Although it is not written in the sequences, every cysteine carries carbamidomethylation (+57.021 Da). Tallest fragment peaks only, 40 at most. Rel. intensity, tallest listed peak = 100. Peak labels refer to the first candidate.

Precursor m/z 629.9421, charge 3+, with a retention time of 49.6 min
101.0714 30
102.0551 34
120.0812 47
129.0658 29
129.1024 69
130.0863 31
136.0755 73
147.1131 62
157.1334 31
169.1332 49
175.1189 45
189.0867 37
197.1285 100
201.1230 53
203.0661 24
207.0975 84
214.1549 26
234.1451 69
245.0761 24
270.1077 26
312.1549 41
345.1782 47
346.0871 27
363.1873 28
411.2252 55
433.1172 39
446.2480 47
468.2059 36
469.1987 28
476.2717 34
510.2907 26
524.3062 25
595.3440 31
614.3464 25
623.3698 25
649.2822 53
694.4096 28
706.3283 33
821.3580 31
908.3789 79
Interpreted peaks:
m/z 147.1131: y1
m/z 234.1451: y2
m/z 363.1873: y3
m/z 476.2717: y4
m/z 706.3283: y6
m/z 821.3580: y7
m/z 908.3789: y8
m/z 649.2822: b5
m/z 129.1024: y1-H2O
m/z 130.0863: y1-NH3
m/z 345.1782: y3-H2O
m/z 468.2059: b4-H2O
m/z 469.1987: b4-NH3
m/z 101.0714: a1
m/z 214.1549: a2
m/z 346.0871: DDD internal
m/z 433.1172: SDDD internal
m/z 102.0551: Imm-E
m/z 136.0755: Imm-Y
Peptide call: QIEDYM[Oxidation]ALSDDDLESK (confidence 99%)
Modifications: oxidation on M6
Formula: C78H122N18O34S
Matched intensity: 49%
Backbone bonds with an ion: 8 of 15
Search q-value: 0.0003
Species: Phaeodactylum tricornutum
Precursor neutral mass: 1886.804 Da

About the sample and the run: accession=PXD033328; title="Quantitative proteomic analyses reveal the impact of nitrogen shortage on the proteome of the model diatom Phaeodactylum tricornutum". The biological material was derived from Phaeodactylum tricornutum. Experimental condition: strain: Pt1 CCMP2561; material: cells; time: 7 days. The protease used was trypsin. These are HCD spectra acquired on Q Exactive HF.